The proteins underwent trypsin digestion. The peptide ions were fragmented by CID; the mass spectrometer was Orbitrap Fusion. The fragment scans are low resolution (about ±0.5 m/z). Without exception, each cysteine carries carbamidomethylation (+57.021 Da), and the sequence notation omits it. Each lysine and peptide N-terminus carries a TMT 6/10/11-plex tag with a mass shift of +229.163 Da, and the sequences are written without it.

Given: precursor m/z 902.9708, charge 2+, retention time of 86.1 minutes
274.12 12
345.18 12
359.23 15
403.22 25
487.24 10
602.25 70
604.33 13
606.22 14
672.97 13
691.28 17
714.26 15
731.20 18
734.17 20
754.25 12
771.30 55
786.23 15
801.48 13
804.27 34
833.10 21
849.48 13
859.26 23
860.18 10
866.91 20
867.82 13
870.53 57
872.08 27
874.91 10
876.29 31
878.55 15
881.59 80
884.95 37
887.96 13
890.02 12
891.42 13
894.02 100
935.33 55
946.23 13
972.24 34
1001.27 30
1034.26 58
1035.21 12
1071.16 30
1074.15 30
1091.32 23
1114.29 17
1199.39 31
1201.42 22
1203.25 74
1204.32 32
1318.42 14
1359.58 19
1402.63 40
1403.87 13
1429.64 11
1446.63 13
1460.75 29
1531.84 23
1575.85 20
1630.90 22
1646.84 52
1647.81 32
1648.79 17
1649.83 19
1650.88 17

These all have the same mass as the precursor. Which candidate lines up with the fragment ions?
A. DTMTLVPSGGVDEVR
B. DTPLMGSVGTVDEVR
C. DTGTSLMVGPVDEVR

Choice C, DTGTSLMVGPVDEVR.

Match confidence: 99%
Fragment annotation:
- 274.12: y2
- 345.18: b1
- 403.22: y3
- 604.33: b4
- 691.28: b5
- 714.26: y6
- 754.25: y7-NH3
- 771.30: y7
- 786.23: b6-H2O
- 804.27: b6
- 870.53: y8
- 894.02: p-H2O^2
- 935.33: b7
- 1001.27: y9
- 1034.26: b8
- 1035.21: b8 isotope
- 1091.32: b9
- 1114.29: y10
- 1201.42: y11
- 1359.58: y13
- 1402.63: b12
- 1460.75: y14
- 1531.84: b13
- 1630.90: b14